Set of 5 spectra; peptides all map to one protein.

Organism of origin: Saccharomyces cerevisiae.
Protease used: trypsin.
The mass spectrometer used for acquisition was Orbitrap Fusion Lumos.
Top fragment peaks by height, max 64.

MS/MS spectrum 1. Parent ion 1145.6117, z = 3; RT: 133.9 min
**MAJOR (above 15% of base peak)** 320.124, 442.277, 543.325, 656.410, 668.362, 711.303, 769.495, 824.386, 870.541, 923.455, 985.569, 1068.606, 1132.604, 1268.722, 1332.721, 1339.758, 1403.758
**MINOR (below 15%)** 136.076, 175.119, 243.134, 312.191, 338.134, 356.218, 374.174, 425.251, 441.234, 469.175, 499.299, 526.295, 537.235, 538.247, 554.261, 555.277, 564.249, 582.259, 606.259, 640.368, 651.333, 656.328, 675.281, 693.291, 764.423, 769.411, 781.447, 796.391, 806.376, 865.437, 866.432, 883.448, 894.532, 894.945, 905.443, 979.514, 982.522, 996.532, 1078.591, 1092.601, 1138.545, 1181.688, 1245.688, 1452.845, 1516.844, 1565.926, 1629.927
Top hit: SSYMLELVNTPLTENILIASLM[Oxidation]DTLITPAVR (99%)
Peaks accounted for:
ion	m/z
y1 +R	175.119
y4 +PAV	442.277
y5 +T	543.325
y6 +I	656.410
y7 +L	769.495
y8 +T	870.541
y9 +D	985.569
y10 +M[Oxidation]	1132.604
y11 +L	1245.688
y12 +S	1332.721
y13 +A	1403.758
y14 +I	1516.844
y15 +L	1629.927
b3 +SSY	338.134
b4 +M	469.175
b5 +L	582.259
b6 +E	711.303
b7 +L	824.386
b8 +V	923.455
b10 +NT	1138.545
y4-NH3	425.251
y5-NH3	526.295
y10-CH4SO	1068.606
y11-CH4SO	1181.688
y12-CH4SO	1268.722
y13-CH4SO	1339.758
y14-CH4SO	1452.845
y15-CH4SO	1565.926
b3-H2O	320.124
b5-H2O	564.249
b6-H2O	693.291
b7-H2O	806.376
b8-H2O	905.443
a5	554.261
a7	796.391
LE internal	243.134
TPL internal	312.191
LEL internal	356.218
MLE internal	374.174
PLTE internal	441.234
YMLE internal	537.235
PLTEN internal	555.277
PLTENI internal	668.362
Y immonium	136.076

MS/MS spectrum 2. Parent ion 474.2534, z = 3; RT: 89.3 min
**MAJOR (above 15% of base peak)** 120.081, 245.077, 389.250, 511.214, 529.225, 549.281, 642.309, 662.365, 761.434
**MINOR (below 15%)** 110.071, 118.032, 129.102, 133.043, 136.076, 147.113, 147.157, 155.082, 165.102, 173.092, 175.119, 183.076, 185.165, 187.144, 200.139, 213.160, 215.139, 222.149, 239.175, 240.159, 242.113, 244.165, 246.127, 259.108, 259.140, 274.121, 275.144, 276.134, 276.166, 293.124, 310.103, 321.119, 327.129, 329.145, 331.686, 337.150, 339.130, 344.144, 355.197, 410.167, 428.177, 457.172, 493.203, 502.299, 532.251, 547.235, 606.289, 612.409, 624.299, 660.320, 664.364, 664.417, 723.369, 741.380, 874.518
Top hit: EASSATIVLC[Carbamidomethyl]LTR (99%)
Peaks accounted for:
ion	m/z
y1 +R	175.119
y2 +T	276.166
y3 +L	389.250
y4 +C[Carbamidomethyl]	549.281
y4++	275.144
y5 +L	662.365
y5++	331.686
y6 +V	761.434
y7 +I	874.518
b6	547.235
b7 +I	660.320
y2-NH3	259.140
y4-NH3	532.251
b2-H2O	183.076
b5-H2O	428.177
b6-H2O	529.225
b7-H2O	642.309
b8-H2O	741.380
a2	173.092
IV-CO internal	185.165
TI-CO internal	187.144
IV internal	213.160
TI internal	215.139
LC[Carbamidomethyl]-CO internal	246.127
LC[Carbamidomethyl] internal	274.121
C(cam) immonium	133.043

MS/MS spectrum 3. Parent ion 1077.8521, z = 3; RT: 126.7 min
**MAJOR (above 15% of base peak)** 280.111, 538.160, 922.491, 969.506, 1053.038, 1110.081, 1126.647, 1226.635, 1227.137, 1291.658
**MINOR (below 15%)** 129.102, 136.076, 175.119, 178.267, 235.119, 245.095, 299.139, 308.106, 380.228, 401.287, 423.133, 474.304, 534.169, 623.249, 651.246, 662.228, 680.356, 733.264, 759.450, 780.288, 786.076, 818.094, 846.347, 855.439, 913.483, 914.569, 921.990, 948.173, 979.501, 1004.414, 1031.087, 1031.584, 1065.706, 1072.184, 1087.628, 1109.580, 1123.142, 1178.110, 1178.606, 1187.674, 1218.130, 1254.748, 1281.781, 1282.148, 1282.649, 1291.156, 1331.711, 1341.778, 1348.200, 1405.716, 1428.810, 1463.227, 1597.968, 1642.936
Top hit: C[Carbamidomethyl]FDDIEPHIFDQLIEWGLEDRELSVR (99%)
Peaks accounted for:
ion	m/z
y1 +R	175.119
y4 +LSV	474.304
y6 +RE	759.450
y6++	380.228
y11++	680.356
y15++	921.990
y16++ +D	979.501
y17++ +F	1053.038
y18++ +I	1109.580
y19++ +H	1178.110
y20++ +P	1226.635
y21++ +E	1291.156
b2 +C[Carbamidomethyl]F	308.106
b3 +D	423.133
b4 +D	538.160
b5 +I	651.246
b6 +E	780.288
y15-NH3++	913.483
y20-NH3++	1218.130
y21-H2O++	1282.148
y21-NH3++	1282.649
a2	280.111
a5	623.249
precursor-NH3+++	1072.184
y15++ isotope	922.491
y18++ isotope	1110.081
y19++ isotope	1178.606
y20++ isotope	1227.137
y21++ isotope	1291.658

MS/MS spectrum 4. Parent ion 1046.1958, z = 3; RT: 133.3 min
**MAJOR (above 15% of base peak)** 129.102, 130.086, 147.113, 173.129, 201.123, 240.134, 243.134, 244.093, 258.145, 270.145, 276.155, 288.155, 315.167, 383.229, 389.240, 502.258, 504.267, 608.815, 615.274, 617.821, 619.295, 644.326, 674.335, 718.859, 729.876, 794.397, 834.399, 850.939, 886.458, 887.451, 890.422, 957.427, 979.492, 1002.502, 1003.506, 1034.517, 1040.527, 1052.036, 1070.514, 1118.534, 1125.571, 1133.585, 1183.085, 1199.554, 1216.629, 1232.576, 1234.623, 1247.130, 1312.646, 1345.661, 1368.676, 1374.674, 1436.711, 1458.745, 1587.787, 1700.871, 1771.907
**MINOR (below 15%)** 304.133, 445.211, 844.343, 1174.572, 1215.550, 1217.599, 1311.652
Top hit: SLSINEKDFVTMAIEIINDIRDDDIEK (99%)
Peaks accounted for:
ion	m/z
y1 +K	147.113
y2 +E	276.155
y3 +I	389.240
y4 +D	504.267
y5 +D	619.295
y7 +RD	890.422
y8 +I	1003.506
y8++	502.258
y9 +D	1118.534
y10 +N	1232.576
y11 +I	1345.661
y12 +I	1458.745
y12++	729.876
y13 +E	1587.787
y13++	794.397
y14 +I	1700.871
y14++	850.939
y15 +A	1771.907
y15++	886.458
y17++ +TM	1002.502
y18++ +V	1052.036
y19++ +F	1125.571
y20++ +D	1183.085
y21++ +K	1247.130
y22++ +E	1311.652
y23++ +N	1368.676
y25+++ +SI	979.492
b2 +SL	201.123
b3 +S	288.155
b6 +INE	644.326
b8 +KD	887.451
b9 +F	1034.517
b10 +V	1133.585
b11 +T	1234.623
b11++	617.821
b13 +MA	1436.711
b13++	718.859
b24++	1374.674
y1-H2O	129.102
y1-NH3	130.086
y2-H2O	258.145
y10-NH3	1215.550
y20-NH3++	1174.572
b3-H2O	270.145
b4-H2O	383.229
b11-H2O	1216.629
b11-NH3	1217.599
b11-H2O++	608.815
b12-H2O++	674.335
a2	173.129
precursor-NH3+++	1040.527
IE internal	243.134
NE internal	244.093
TMA internal	304.133
SIN internal	315.167
MAIE internal	445.211

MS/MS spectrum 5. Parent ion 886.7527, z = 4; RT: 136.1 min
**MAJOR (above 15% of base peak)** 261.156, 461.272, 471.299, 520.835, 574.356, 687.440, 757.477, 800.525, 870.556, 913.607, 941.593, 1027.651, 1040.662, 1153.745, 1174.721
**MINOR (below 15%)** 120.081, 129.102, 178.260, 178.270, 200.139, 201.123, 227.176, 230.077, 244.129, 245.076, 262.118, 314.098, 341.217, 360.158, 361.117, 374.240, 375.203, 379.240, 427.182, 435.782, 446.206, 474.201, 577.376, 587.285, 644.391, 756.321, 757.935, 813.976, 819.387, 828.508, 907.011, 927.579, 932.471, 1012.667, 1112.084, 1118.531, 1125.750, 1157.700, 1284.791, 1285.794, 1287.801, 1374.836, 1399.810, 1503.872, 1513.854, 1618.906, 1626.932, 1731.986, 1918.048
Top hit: FRVLQLLAVIMDNIGEIDESLFNLLILSLNK (99%)
Peaks accounted for:
ion	m/z
y2 +NK	261.156
y3 +L	374.240
y4 +S	461.272
y5 +L	574.356
y6 +I	687.440
y7 +L	800.525
y8 +L	913.607
y9 +N	1027.651
y10 +F	1174.721
y11 +L	1287.801
y12 +S	1374.836
y13 +E	1503.872
y14 +D	1618.906
y15 +I	1731.986
y17 +GE	1918.048
b5	644.391
b6 +L	757.477
b6++	379.240
b7 +L	870.556
b7++	435.782
b8 +A	941.593
b8++	471.299
b9 +V	1040.662
b9++	520.835
b10 +I	1153.745
b10++	577.376
b11 +M	1284.791
b12 +D	1399.810
b13 +N	1513.854
b14 +I	1626.932
b14++	813.976
b16++ +GE	907.011
y1-H2O	129.102
y2-NH3	244.129
y10-NH3	1157.700
a9	1012.667
a10	1125.750
SL internal	201.123
LL internal	227.176
DN internal	230.077
DE internal	245.076
FN internal	262.118
VLQ internal	341.217
IMD internal	360.158
MDN internal	361.117
LFN internal	375.203
IMDN internal	474.201
F immonium	120.081
b11 isotope	1285.794

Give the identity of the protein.
Condensin complex subunit 3 (YCG1, Q06680).

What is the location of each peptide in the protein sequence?
FRVLQLLAVIMDNIGEIDESLFNLLILSLNK (135-165), CFDDIEPHIFDQLIEWGLEDRELSVR (267-292), SLSINEKDFVTMAIEIINDIRDDDIEK (470-496), EASSATIVLCLTR (569-581), SSYMLELVNTPLTENILIASLMDTLITPAVR (582-612).

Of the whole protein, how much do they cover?
A total of 128 of 1035 residues (12%).